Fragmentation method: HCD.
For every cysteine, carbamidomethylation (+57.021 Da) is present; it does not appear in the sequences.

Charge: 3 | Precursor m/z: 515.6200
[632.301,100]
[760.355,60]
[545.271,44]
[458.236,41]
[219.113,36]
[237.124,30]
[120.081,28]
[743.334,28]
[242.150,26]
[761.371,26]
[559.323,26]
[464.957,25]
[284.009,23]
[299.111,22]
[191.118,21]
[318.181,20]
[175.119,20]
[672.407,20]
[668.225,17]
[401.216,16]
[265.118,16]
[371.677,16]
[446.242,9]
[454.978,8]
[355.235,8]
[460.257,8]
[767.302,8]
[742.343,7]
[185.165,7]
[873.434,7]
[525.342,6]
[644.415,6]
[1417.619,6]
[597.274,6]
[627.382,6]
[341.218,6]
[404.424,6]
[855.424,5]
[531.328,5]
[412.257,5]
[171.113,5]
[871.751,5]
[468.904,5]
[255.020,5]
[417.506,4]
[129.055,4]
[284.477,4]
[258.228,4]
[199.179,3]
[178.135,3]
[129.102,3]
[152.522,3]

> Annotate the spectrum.
175.12 = y1 +R, 401.22 = y3 +PE, 458.24 = y4 +G, 545.27 = y5 +S, 632.30 = y6 +S, 760.36 = y7 +Q, 873.43 = y8 +L, 219.11 = b2 +FA, 318.18 = b3 +V, 559.32 = b6 +IGA, 672.41 = b7 +L, 742.34 = y7-H2O, 743.33 = y7-NH3, 371.68 = y7-H2O^2+, 855.42 = y8-H2O, 191.12 = a2, 531.33 = a6, 644.42 = a7, 171.11 = internal AV, 242.15 = internal LQ, 341.22 = internal AVIG, 355.24 = internal LLQ, 120.08 = immonium F

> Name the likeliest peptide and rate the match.
FAVIGALLQSSGPER
Conf.: 99%

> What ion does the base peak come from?
m/z 632.301, ion y6, the last 6 residues (SSGPER), charge 1+.

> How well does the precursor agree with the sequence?
The m/z should be 515.6192 in theory, so the error is +1.5 ppm.

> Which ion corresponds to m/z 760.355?
The peak at m/z 760.355 is the ion y7, which here means the last 7 residues (QSSGPER), charge 1+.